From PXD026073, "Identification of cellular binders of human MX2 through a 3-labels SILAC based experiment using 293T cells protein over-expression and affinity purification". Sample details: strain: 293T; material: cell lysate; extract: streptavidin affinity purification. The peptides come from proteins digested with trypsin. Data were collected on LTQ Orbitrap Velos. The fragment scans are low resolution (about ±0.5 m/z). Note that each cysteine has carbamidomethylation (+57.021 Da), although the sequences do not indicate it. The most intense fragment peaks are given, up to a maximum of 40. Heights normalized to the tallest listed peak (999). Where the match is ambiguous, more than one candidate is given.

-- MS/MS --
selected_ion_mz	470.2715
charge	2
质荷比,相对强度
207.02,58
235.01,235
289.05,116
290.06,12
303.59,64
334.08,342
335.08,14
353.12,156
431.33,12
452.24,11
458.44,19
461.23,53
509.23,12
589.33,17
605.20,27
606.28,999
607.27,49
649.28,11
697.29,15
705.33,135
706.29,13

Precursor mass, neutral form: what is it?
Applying (m/z − 1.00728) × 2 yields 938.528 Da.

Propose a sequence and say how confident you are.
1) YAVPSAGLR(+6) 0.99

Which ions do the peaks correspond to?
207.02 a2 | 235.01 b2 | 303.59 y6 2+ | 334.08 b3 | 353.12 y7 2+ | 461.23 precursor-H2O 2+ | 606.28 y6 | 607.27 y6 13C | 705.33 y7 | 706.29 y7 13C

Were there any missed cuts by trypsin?
No, none.

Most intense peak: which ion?
For m/z 606.28, the assignment is y6: the last 6 residues (PSAGLR), charge 1+.

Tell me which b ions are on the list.
b2 and b3.